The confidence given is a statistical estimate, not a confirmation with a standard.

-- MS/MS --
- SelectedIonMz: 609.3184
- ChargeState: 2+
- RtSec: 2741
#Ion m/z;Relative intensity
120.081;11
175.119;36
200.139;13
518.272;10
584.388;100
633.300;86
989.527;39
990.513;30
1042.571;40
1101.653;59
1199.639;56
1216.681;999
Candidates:
* QVVDLTYSHR, 60%
Fragment ions:
175.119	y1+
990.513	y8+
200.139	a2+
Probable second peptide in the scan: DVFRDPALKR (2+), giving b4+ 518.272, y5+ 584.388, b5+ 633.300, b9+ 1042.571, y9+ 1101.653

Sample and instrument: The biological source of the sample is Homo sapiens. Recorded for this sample: material: primary tumor tissue (colon); clinical group: colorectal adenocarcinoma; extract: HLA class I peptides (W6/32 immunoprecipitation). A protease was not used on the sample before the peptides were measured. Instrument of acquisition: Orbitrap Ascend.